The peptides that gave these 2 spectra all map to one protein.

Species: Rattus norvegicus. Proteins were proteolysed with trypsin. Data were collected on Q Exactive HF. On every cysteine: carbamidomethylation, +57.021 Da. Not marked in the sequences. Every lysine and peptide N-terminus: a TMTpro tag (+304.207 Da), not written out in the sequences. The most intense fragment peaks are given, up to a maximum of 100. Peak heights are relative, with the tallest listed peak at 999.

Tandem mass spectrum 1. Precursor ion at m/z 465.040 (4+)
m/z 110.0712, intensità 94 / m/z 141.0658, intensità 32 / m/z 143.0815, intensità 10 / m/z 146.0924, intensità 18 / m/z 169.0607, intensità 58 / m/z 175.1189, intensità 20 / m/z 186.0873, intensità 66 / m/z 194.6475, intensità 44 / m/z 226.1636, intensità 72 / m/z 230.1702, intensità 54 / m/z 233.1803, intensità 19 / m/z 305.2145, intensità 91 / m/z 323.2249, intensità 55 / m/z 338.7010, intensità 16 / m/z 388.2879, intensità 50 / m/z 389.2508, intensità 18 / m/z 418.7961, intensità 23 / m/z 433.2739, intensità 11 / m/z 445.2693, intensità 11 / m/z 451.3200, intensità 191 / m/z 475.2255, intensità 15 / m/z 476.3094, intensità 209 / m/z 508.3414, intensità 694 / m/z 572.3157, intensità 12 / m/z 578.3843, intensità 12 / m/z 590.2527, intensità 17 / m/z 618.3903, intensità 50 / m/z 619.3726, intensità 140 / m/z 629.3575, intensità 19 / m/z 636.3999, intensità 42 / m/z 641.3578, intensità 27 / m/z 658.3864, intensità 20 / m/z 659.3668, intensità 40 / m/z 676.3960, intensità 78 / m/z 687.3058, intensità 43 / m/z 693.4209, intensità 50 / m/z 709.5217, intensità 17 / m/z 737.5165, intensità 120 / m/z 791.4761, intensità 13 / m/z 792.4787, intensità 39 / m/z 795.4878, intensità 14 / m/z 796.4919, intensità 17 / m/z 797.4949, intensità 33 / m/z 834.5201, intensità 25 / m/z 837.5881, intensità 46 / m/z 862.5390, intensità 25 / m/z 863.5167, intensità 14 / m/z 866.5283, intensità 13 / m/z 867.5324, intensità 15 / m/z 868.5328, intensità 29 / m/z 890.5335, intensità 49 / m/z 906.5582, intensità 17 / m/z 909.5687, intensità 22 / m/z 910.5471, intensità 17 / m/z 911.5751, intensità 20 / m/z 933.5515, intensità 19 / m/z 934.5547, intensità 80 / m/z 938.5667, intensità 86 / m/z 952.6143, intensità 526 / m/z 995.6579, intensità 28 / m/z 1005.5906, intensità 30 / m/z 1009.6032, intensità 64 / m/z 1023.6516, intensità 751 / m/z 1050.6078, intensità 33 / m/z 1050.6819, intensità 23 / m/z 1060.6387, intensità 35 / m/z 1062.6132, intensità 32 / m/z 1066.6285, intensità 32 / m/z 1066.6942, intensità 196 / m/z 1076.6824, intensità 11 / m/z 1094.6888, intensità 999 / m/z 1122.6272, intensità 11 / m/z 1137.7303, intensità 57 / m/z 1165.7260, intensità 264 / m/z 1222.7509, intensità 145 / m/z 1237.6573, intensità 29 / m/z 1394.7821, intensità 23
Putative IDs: {"KVDAAAGQGK": 0.99}
Peak annotations:
y1++: 226.1636
intact tag: 305.2145
y4-NH3++: 338.7010
b2++: 418.7961
y1: 451.3200
b3++: 476.3094
y2: 508.3414
y3-H2O: 618.3903
y3-NH3: 619.3726
y3: 636.3999
y4-NH3: 676.3960
y4: 693.4209
a1: 709.5217
b1: 737.5165

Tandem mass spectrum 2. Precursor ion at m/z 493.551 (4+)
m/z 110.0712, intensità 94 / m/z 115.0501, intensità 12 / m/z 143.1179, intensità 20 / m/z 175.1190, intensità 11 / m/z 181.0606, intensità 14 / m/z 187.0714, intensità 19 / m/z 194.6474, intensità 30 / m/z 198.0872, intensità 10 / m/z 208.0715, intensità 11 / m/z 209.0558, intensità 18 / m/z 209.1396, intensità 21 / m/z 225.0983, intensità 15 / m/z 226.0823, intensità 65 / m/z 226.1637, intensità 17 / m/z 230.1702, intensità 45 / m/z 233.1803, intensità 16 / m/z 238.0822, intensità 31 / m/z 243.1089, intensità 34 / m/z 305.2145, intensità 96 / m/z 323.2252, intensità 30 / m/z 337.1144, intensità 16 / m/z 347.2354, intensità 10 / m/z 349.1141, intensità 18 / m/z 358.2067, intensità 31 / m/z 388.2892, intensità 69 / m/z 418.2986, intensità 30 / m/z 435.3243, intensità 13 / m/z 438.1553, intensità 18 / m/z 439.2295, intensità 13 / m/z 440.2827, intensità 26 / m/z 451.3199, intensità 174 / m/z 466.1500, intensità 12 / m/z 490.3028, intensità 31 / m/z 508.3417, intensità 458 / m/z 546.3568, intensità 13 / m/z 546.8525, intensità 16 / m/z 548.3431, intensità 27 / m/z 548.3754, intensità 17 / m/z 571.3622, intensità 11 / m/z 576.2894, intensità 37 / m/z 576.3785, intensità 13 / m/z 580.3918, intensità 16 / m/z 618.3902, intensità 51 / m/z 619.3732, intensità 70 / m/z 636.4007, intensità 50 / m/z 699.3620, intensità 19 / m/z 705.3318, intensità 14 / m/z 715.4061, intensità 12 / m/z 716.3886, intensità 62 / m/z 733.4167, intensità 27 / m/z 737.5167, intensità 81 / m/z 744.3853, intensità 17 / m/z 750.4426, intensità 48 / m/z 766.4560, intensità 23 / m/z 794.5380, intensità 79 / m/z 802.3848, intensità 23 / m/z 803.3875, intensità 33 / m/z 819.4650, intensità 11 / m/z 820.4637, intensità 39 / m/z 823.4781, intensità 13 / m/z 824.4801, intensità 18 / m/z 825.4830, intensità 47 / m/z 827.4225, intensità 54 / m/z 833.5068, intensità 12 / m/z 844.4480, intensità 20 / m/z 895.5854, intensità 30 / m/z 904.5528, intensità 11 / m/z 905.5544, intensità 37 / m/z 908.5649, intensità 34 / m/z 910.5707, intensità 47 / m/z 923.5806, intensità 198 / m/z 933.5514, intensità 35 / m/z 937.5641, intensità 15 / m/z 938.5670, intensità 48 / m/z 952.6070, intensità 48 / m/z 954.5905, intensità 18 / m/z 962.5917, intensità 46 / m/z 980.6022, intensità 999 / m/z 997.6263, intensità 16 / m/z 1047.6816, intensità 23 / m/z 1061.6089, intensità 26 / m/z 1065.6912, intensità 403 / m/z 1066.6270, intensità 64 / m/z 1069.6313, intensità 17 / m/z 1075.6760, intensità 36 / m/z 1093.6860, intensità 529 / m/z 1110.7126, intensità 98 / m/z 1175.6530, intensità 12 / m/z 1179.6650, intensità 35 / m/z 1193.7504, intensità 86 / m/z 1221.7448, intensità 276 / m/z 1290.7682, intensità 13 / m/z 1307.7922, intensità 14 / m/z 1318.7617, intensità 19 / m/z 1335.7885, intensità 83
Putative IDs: {"KGEGLQNQGK": 0.99}
Peak annotations:
internal GE: 187.0714
y1++: 226.1637
internal QN: 243.1089
intact tag: 305.2145
y1: 451.3199
y2: 508.3417
y3-H2O: 618.3902
y3-NH3: 619.3732
y3: 636.4007
y4-NH3: 733.4167
b1: 737.5167
y4: 750.4426
b2: 794.5380
a3: 895.5854
b3: 923.5806
a4: 952.6070
b4-H2O: 962.5917
b4: 980.6022
a5: 1065.6912
b5-H2O: 1075.6760
b5: 1093.6860
a6: 1193.7504
b6: 1221.7448
a7: 1307.7922
b7-NH3: 1318.7617
b7: 1335.7885

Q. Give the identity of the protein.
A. Ribosome-binding protein 1 (Rrbp1, F1M853).

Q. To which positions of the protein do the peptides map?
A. KGEGLQNQGK (391-400), KVDAAAGQGK (641-650).

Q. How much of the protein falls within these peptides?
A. Covered: 20 of 1453 residues = 1%.